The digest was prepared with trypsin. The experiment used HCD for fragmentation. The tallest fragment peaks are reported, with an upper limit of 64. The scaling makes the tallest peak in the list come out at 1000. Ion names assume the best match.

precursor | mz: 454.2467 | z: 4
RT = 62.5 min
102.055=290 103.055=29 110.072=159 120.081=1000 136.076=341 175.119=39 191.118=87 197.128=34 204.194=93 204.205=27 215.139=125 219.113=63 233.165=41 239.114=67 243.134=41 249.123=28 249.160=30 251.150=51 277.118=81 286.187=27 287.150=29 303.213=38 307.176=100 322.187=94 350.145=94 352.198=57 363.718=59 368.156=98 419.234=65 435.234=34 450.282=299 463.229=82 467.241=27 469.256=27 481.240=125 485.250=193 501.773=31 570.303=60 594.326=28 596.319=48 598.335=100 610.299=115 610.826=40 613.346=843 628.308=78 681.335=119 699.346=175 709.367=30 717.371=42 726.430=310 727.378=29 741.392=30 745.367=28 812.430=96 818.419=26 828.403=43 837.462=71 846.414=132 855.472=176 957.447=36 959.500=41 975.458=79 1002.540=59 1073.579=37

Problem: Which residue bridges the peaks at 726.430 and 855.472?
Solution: The observed gap, 129.042, agrees with the residue mass of glutamate (E), 129.043.

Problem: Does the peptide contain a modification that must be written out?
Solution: No, there is none to report.

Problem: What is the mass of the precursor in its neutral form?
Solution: Taking the proton mass 1.00728 off the m/z and then multiplying by 4 gives 1812.958 Da.

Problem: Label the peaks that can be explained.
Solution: 120.08 [F immonium], 613.35 [y4], 136.08 [Y immonium], 726.43 [y5], 450.28 [y3], 102.06 [E immonium], 855.47 [y6], 110.07 [H immonium], 481.24 [b4], 215.14 [a2], 307.18 [y4 2+], 368.16 [int. ETH], 812.43 [b7], 350.15 [int. ETH-H2O], 191.12 [int. FA-CO], 463.23 [b4-H2O], 277.12 [int. FE], 837.46 [y6-H2O], 239.11 [int. TH], 419.23 [y6-H2O 2+], 219.11 [int. FA], 363.72 [y5 2+], 1002.54 [y7], 352.20 [int. THL], 251.15 [int. HL], 596.32 [y4-NH3], 959.50 [b8], 243.13 [b2], 610.83 [y9 2+], 303.21 [y2], 1073.58 [y8], 501.77 [y7 2+], 741.39 [b6], 727.38 [y11-NH3 2+], 249.12 [int. FE-CO], 594.33 [b5], 467.24 [int. YFR], 286.19 [y2-NH3], 469.26 [int. HLFA]

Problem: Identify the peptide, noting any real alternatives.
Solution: IETHLFAFEIYFRK (confident, 99%)

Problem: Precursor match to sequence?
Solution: Theoretical m/z = 454.2463, thus error = +0.8 ppm.

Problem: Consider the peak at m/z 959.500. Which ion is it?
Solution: m/z 959.500, ion b8, the first 8 residues (IETHLFAF), charge 1+.

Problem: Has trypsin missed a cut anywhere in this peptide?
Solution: Number missed: 1, directly after R13.